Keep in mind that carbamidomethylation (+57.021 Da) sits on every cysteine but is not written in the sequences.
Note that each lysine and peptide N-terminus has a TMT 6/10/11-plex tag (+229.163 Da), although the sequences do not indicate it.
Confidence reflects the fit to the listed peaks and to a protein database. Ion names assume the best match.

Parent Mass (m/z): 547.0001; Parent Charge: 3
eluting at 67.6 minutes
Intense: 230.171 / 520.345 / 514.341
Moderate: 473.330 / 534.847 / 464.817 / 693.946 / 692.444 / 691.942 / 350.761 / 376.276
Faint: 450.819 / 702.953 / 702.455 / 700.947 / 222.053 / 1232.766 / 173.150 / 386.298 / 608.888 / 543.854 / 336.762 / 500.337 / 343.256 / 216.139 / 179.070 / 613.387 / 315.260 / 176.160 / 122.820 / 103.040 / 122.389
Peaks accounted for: [(230.17, "cleaved tag"), (315.26, "a1"), (343.26, "b1"), (350.76, "b2^2+"), (376.28, "y1"), (464.82, "b4^2+"), (473.33, "y2"), (500.34, "b5^2+"), (514.34, "precursor-H3PO4^3+"), (534.85, "b6-H3PO4^2+"), (613.39, "y4-H3PO4")]
Likeliest peptide: IKVEAS(ph)PK
P(correct): 0.99
PTMs: phosphorylation on S6 | Elemental formula: C63[13C]12H131N13[15N]3O21P | Calculated mass: 1637.9726 Da | Bond coverage: 6 of 7 | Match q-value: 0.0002 | Source protein: Neuronal PAS domain-containing protein 1 (Npas1, P97459) | Position in protein: 467-474 | Taxon: Mus musculus | Measured neutral mass: 1637.978 Da | Order not shown by the fragments: V3-E4

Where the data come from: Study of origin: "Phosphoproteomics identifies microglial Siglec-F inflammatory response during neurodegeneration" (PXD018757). The sample is from Mus musculus. Experimental condition: method: TMT labelled, phosphopeptide enrichment, LC-MS/MS. Proteins were digested with trypsin. Fragmentation technique: HCD.